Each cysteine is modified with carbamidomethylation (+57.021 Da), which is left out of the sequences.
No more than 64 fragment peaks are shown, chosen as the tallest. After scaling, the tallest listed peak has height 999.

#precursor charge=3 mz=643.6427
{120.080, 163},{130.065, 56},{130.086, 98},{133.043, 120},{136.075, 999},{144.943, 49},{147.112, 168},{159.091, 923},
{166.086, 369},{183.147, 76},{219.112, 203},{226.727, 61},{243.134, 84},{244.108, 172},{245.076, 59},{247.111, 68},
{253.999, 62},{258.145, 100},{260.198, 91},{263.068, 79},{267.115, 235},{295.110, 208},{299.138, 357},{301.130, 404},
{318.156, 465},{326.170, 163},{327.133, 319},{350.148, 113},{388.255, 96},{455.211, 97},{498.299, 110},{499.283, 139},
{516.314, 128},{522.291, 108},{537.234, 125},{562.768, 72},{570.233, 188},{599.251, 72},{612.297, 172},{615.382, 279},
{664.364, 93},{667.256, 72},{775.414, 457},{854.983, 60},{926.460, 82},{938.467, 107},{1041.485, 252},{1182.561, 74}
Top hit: YMIEPIDEYCVQQLK - 99%
Modified residues: only the fixed ones | Molecular formula: C86H133N19O27S2 | Calculated mass: 1927.9060 Da | Error: +0.2 ppm | Intensity explained: 41% | Bond coverage: 10 of 14 | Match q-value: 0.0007 | Protein: Heat shock protein HSP 90-alpha (HSP90AA1, P07900) | Position in protein: 520-534 | Measured neutral mass: 1927.906 Da | Specificity: one end was not made by the enzyme
Fragment matches:
130.086 y1-NH3
133.043 immonium C(cam)
136.075 immonium Y
147.112 y1
260.198 y2
267.115 a2
295.110 b2
326.170 PID internal
388.255 y3
455.211 EPID internal
498.299 y4-H2O
499.283 y4-NH3
516.314 y4
537.234 b4
615.382 y5
775.414 y6
938.467 y7
1182.561 y9

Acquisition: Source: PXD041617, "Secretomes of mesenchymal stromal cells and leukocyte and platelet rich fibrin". In terms of species, the sample is from Homo sapiens. Recorded for this sample: material: L-PRF conditioned medium; extract: conditioned medium, 3 kDa ultrafiltration. The peptides result from digestion with trypsin. Mass spectrometer: LTQ Orbitrap Elite. Fragmentation method: HCD.